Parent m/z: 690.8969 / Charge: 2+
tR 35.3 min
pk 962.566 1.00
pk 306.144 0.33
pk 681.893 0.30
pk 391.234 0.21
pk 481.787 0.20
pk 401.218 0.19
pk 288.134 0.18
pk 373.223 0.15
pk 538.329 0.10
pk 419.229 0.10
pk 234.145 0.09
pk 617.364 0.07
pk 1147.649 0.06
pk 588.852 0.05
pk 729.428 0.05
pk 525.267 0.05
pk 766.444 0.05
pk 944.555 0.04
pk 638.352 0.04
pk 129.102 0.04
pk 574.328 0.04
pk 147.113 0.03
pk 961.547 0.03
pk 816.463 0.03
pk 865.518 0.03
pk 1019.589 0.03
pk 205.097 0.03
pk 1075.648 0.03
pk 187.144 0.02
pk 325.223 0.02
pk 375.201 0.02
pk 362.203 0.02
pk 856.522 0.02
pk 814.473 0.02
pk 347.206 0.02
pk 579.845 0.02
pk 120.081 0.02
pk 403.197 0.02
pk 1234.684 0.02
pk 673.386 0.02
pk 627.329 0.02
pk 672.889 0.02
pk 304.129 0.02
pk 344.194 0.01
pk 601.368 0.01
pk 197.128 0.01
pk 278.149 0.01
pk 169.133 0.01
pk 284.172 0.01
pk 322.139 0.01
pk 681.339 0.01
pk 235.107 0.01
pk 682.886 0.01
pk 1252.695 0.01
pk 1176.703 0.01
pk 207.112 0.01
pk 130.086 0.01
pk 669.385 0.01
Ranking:
* FGTIPVKLYQSK: 99%
Mods: none | Calculated monoisotopic mass: 1379.7813 Da | Cleavages seen: 11 of 11
Peak identities: 147.113 y1 +K, 234.145 y2 +S, 362.203 y3 +Q, 525.267 y4 +Y, 638.352 y5 +L, 766.444 y6 +K, 865.518 y7 +V, 962.566 y8 +P, 481.787 y8++, 1075.648 y9 +I, 538.329 y9++, 1176.703 y10 +T, 588.852 y10++, 617.364 y11++ +G, 205.097 b2 +FG, 306.144 b3 +T, 419.229 b4 +I, 856.522 b8, 1019.589 b9 +Y, 1147.649 b10 +Q, 574.328 b10++, 1234.684 b11 +S, 129.102 y1-H2O, 130.086 y1-NH3, 344.194 y3-H2O, 944.555 y8-H2O, 579.845 y10-H2O++, 288.134 b3-H2O, 401.218 b4-H2O, 278.149 a3, 391.234 a4, 681.893 precursor-H2O++, 169.133 internal PV-CO, 197.128 internal PV, 325.223 internal PVK, 601.368 internal PVKLY, 729.428 internal PVKLYQ, 120.081 imm F

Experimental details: Tandem mass spectra were obtained by HCD. These are synthetic peptides, not a digest.